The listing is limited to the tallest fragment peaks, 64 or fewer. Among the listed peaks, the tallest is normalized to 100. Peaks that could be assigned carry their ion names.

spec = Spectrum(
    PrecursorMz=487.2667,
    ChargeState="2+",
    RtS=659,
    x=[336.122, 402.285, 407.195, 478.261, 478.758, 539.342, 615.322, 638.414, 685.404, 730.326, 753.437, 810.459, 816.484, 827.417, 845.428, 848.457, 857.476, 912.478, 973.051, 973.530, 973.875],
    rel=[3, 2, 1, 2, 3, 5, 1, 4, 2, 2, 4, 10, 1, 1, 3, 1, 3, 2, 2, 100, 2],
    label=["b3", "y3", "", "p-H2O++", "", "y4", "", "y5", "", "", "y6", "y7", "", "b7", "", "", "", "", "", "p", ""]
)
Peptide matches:
* YGDVHRVK, probability 99%
Modifications: none | Formula: C43H68N14O12 | Calculated mass: 972.5141 Da | Error: +4.9 ppm | Intensity explained: 85% | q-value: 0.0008 | Order taken from the database: R6-V7

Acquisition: Sampled organism(s): Homo sapiens. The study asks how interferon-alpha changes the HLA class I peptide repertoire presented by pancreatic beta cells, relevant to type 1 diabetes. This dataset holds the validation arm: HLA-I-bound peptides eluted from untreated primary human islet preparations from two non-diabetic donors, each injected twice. The workflow contained no protease digestion step. These spectra were measured on timsTOF SCP.